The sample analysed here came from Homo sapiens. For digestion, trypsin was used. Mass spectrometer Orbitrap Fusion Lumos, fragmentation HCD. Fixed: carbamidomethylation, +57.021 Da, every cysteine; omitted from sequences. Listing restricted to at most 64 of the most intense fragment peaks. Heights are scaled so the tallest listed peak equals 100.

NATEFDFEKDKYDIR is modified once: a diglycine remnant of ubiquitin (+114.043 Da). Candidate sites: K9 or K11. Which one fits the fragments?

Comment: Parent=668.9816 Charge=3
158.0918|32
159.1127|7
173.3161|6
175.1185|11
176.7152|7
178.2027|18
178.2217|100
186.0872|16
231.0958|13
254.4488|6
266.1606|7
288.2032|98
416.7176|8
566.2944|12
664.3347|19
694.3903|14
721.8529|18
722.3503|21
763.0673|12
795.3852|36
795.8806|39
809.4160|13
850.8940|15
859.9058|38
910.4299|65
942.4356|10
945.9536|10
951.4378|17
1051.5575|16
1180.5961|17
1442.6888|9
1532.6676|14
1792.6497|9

The answer is K9, corresponding to NATEFDFEK[GG]DKYDIR. It is K9, and not K11, that fits y5 at 694.3903 and y6 at 809.4160.

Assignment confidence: 0.99
Fragment matches:
158.09 → a2
175.12 → y1
186.09 → b2
231.10 → int TE
288.20 → y2
566.29 → y4
664.33 → y9++
694.39 → y5
721.85 → y10++
722.35 → y10++ isotope
795.39 → y11++
795.88 → y11++ isotope
809.42 → y6
850.89 → y12-H2O++
859.91 → y12++
910.43 → y13++
945.95 → y14++
1051.56 → y7
1180.60 → y8
1442.69 → y10